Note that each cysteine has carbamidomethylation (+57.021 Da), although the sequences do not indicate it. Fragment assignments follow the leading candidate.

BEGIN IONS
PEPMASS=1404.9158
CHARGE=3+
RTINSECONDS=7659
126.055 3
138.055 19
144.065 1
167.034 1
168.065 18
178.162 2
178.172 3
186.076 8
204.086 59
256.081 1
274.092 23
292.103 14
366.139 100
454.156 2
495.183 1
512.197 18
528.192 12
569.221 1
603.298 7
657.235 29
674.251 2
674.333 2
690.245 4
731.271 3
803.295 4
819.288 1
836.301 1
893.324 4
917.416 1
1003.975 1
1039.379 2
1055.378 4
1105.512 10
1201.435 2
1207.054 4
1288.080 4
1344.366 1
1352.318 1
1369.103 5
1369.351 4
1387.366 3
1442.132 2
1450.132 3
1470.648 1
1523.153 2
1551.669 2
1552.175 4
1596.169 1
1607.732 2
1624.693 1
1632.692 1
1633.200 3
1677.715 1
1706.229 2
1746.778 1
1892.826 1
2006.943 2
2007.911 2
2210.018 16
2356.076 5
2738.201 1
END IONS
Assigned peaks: no ion series assigned
Leading candidate: no peptide assigned

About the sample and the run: Recorded for this sample: organism: Mus musculus; material: brain; treatment: untreated; extract: C18 desalting, MAX then HILIC glycopeptide enrichment. The digestion used trypsin. Acquisition: HCD on Orbitrap Fusion Lumos.